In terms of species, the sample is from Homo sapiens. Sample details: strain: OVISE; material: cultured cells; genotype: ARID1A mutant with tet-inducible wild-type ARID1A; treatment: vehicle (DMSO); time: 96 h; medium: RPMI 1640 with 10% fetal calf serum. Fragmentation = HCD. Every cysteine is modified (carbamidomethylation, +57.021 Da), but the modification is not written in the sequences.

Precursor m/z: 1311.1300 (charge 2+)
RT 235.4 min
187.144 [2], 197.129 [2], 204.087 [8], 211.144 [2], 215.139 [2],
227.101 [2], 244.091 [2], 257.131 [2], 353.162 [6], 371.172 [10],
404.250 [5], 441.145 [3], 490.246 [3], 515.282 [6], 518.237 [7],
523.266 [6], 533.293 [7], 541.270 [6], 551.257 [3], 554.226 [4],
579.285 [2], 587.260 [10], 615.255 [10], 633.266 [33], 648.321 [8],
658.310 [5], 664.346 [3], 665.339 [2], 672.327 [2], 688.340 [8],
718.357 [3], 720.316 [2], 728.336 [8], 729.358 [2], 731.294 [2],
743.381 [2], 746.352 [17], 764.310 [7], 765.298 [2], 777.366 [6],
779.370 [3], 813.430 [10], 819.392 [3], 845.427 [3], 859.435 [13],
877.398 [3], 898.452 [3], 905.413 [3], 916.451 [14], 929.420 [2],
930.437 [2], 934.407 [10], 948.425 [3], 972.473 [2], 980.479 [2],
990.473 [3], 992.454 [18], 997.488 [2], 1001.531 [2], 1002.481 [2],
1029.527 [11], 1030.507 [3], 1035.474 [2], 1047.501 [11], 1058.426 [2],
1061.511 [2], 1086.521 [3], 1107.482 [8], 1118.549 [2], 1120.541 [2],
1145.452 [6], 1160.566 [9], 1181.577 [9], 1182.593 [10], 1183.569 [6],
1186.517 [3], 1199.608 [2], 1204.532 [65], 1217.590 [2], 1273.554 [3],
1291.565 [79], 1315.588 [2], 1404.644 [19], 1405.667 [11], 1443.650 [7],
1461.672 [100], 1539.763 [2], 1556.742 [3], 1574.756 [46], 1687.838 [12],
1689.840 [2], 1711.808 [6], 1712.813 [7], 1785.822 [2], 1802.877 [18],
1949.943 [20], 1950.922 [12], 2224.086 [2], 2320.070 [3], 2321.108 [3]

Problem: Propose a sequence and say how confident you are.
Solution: VAMPSWFDIIGLSPDSQEDESGIK
Confidence in the match: secure, 99%

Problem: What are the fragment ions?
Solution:
y14+ 1461.67
y12+ 1291.57
y11+ 1204.53
y15+ 1574.76
int. PSWFD 633.27
y18+ 1949.94
y13+ 1404.64
y9+ 992.45
y17+ 1802.88
int. PSWFDI 746.35
y16+ 1687.84
b9+ 1047.50
int. PSW 371.17
b8+ 934.41
b10+ 1160.57
y6+ 648.32
y10+ 1107.48
y14-H2O+ 1443.65
y5+ 533.29
int. PSWF 518.24
int. PSW-H2O 353.16
y5-H2O+ 515.28
y7+ 777.37
y4+ 404.25
y15-NH3++ 779.37
y8+ 905.41
y15-H2O+ 1556.74
y11-H2O+ 1186.52
y12-H2O+ 1273.55
b7+ 819.39
y21+ 2320.07
y17-NH3+ 1785.82
b11-H2O+ 1199.61
b11+ 1217.59
b6+ 672.33

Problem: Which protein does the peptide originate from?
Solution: Acyl-protein thioesterase 1 (LYPLA1, O75608), residues 67 to 90.

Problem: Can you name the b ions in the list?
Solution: b6, b7, b8, b9, b10 and b11.